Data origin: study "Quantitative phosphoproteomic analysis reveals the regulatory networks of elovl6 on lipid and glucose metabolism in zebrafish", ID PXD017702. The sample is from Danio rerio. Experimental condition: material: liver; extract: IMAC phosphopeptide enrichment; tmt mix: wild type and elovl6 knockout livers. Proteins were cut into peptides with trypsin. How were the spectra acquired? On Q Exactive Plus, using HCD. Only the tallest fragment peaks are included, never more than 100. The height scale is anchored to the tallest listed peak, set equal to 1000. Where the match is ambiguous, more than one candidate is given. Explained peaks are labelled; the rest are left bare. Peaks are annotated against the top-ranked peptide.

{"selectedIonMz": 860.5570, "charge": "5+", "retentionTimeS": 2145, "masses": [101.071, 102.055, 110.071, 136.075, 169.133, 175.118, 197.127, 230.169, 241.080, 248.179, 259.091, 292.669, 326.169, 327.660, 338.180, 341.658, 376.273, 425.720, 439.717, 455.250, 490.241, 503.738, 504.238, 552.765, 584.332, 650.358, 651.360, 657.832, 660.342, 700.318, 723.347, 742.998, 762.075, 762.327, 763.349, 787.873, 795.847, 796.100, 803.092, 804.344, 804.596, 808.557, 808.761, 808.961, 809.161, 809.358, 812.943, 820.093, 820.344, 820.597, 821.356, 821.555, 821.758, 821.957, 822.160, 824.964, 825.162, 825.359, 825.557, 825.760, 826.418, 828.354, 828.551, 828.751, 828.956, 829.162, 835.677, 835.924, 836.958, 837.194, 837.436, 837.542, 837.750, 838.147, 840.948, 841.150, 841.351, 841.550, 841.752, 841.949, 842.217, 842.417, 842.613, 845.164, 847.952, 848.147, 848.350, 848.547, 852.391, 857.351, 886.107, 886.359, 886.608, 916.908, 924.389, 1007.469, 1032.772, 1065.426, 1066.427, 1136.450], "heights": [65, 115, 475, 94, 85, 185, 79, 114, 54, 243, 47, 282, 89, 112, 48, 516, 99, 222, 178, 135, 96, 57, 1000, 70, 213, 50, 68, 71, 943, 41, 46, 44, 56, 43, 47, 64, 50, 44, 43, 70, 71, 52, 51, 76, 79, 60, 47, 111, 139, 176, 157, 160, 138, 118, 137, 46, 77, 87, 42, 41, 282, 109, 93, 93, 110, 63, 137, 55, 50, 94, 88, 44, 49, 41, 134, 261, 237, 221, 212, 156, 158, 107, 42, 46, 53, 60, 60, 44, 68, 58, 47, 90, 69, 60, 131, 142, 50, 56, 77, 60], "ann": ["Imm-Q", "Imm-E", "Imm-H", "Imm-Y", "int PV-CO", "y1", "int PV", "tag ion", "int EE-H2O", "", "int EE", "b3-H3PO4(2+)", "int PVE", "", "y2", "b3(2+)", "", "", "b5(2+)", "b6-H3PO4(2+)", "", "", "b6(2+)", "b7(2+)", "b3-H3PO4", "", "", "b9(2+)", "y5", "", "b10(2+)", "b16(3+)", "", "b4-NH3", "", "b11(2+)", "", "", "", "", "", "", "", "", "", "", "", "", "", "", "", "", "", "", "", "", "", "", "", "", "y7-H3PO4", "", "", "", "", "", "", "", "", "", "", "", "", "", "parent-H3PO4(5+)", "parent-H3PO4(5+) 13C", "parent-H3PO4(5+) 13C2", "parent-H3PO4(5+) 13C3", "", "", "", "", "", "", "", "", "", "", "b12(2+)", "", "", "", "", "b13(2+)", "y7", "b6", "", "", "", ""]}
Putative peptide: (tmt)-ERS(ph)PVEPPLMEEEQHEEM(ox)GYQHGYS(ph)PS(ph)PPQYR (0.80)